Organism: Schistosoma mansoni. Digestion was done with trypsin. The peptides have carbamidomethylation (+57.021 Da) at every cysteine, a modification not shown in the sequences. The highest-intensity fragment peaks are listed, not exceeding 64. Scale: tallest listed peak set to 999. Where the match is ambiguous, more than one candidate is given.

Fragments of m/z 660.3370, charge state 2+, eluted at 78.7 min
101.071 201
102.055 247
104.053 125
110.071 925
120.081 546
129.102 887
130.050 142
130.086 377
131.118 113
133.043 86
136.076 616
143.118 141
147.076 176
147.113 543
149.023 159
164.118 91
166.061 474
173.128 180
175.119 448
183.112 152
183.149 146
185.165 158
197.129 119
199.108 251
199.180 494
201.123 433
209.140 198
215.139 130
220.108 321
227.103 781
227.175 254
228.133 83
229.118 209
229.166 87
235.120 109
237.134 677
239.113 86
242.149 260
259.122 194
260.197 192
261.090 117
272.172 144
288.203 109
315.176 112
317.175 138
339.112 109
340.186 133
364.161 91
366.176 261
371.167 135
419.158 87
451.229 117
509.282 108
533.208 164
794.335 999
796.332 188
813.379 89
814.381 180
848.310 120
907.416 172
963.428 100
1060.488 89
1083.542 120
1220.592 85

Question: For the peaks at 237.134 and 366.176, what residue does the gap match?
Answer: The interval measures 129.042 and matches glutamate (E), residue mass 129.043.

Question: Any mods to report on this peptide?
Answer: No, there is none to report.

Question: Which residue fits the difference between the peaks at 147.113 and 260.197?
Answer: The distance between the peaks is 113.084, which fits the residue mass of leucine or isoleucine (L/I), 113.084.

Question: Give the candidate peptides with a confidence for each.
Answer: VHEYSAMELLK
Estimated confidence: confident
Next best: none

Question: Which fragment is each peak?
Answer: {"102.055": "Imm-E", "104.053": "Imm-M", "110.071": "Imm-H", "129.102": "y1-H2O", "130.086": "y1-NH3", "136.076": "Imm-Y", "147.113": "y1", "209.140": "a2", "237.134": "b2", "260.197": "y2", "366.176": "b3", "419.158": "internal SAME", "1060.488": "b9", "1083.542": "y9", "1220.592": "y10"}

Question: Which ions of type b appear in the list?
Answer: b2, b3 and b9.

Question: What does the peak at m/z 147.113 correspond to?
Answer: m/z 147.113 is y1: the last residue (K), charge 1+.

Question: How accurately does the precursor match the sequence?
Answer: Compared with the calculated m/z (660.3368), the error amounts to +0.2 ppm.